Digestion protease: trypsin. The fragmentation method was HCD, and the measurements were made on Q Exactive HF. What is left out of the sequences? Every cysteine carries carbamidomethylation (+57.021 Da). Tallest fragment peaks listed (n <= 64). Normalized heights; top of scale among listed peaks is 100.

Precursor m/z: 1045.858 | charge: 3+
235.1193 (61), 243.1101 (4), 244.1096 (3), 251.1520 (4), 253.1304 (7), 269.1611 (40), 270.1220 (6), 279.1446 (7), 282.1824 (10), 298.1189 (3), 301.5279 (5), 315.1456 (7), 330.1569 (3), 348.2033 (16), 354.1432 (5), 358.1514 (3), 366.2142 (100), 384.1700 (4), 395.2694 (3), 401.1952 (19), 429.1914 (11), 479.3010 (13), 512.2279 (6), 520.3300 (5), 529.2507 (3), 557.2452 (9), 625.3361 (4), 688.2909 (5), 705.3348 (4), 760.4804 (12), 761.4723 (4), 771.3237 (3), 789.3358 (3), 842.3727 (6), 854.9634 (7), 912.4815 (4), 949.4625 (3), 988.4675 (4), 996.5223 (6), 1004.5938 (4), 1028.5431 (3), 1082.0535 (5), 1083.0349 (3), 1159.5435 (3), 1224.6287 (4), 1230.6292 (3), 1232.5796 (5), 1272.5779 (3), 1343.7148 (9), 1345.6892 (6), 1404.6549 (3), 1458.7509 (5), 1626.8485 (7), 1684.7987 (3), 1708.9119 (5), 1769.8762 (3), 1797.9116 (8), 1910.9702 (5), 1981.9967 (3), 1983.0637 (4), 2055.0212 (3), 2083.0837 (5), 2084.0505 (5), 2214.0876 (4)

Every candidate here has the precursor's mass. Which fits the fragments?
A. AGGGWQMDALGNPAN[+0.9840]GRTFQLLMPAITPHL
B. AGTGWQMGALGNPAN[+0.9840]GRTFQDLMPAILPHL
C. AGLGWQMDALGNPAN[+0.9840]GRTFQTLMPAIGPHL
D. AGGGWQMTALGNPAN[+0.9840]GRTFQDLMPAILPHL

Choice D (AGGGWQMTALGNPAN[+0.9840]GRTFQDLMPAILPHL).

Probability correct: 98%
Peak annotations: {"internal PH": 235.1193, "b4": 243.1101, "internal GW": 244.1096, "y2-H2O": 251.1520, "y2": 269.1611, "internal PAI": 282.1824, "internal WQ": 315.1456, "y3-H2O": 348.2033, "internal GGGW": 358.1514, "y3": 366.2142, "a5": 401.1952, "b5": 429.1914, "y4": 479.3010, "a6": 529.2507, "b6": 557.2452, "b7": 688.2909, "y7": 760.4804, "b8-H2O": 771.3237, "b8": 789.3358, "b9-H2O": 842.3727, "y15++": 854.9634, "y16++": 912.4815, "y18++": 996.5223, "y9": 1004.5938, "y20++": 1082.0535, "y23++": 1224.6287, "b25++": 1272.5779, "y25-NH3++": 1345.6892, "y15": 1708.9119}